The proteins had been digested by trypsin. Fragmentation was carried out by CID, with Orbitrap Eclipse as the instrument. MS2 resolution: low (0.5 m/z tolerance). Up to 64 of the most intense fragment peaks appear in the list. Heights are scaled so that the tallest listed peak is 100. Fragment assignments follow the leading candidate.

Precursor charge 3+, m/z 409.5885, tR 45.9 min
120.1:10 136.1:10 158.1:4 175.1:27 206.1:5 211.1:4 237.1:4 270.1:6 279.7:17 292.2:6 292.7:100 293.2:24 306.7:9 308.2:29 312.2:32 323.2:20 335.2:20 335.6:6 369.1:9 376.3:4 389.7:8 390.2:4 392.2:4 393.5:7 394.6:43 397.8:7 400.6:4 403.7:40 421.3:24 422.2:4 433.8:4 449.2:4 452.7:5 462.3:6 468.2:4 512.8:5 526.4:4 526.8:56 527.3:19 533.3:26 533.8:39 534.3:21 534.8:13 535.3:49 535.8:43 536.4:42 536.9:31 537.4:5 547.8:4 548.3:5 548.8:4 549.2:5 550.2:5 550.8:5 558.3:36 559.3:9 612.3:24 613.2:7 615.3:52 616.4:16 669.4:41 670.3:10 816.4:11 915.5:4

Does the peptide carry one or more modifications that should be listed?
Yes, the following: a TMTpro tag on the N-terminus.

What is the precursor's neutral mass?
1225.744 Da = 3 × (m/z − 1.00728).

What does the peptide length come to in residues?
8 residues in total.

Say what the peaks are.
y1+ +R = 175.1, y4+ +ARR = 558.3, y4++ = 279.7, y5+ +G = 615.3, y5++ = 308.2, b3+ +[+304.2071]-HLG = 612.3, b3++ = 306.7, b4+ +G = 669.4, b4++ = 335.2, b7++ +ARR = 526.8, y1-NH3+ = 158.1, parent-H2O+++ = 403.7, y4+ M+1 = 559.3, b3+ M+1 = 613.2, y5+ M+1 = 616.4, b4+ M+1 = 670.3

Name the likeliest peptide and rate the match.
[+304.2071]-HLGGARRR, very likely, 95%

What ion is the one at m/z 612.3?
Assignment for m/z 612.3: b3+, i.e. the first 3 residues (HLG), charge 1+.